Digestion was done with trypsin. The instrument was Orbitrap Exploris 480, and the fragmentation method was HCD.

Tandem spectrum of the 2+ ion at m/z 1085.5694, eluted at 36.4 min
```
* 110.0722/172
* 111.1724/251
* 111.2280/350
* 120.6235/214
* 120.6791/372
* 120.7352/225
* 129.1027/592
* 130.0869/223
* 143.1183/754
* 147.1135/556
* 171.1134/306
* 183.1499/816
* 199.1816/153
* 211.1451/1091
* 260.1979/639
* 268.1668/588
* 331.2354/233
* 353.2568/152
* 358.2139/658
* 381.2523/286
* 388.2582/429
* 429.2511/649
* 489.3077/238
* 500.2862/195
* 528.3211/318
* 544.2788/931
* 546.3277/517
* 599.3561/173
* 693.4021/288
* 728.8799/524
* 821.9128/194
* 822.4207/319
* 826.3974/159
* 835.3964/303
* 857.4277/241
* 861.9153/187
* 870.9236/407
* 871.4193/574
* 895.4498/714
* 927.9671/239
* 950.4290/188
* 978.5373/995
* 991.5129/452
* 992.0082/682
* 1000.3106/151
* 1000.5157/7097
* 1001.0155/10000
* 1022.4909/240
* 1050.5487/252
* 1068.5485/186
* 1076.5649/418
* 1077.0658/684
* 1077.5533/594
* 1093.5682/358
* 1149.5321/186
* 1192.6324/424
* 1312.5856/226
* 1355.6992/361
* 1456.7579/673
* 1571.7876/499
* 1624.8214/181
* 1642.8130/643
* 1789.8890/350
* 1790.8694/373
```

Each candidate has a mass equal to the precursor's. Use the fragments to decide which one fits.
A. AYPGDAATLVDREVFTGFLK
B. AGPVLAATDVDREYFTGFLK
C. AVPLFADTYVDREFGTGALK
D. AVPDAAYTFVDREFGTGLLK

AVPLFADTYVDREFGTGALK, candidate C.

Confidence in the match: secure
Labelled peaks: 129.1027: y1-H2O; 130.0869: y1-NH3; 143.1183: a2; 147.1135: y1; 171.1134: b2; 183.1499: PL-CO internal; 211.1451: PL internal; 260.1979: y2; 268.1668: b3; 331.2354: y3; 353.2568: a4; 358.2139: PLF internal; 381.2523: b4; 388.2582: y4; 429.2511: PLFA internal; 489.3077: y5; 528.3211: b5; 544.2788: PLFAD internal; 546.3277: y6; 599.3561: b6; 693.4021: y7; 728.8799: y13(2+); 821.9128: y15(2+); 822.4207: y15(2+) isotope; 895.4498: y16(2+); 978.5373: y9; 991.5129: y18-H2O(2+); 992.0082: y18-NH3(2+); 1000.5157: y18(2+); 1001.0155: y18(2+) isotope; 1076.5649: parent-H2O(2+); 1077.0658: parent-NH3(2+); 1077.5533: b10; 1093.5682: y10; 1192.6324: y11; 1355.6992: y12; 1456.7579: y13; 1571.7876: y14; 1624.8214: b14; 1642.8130: y15; 1789.8890: y16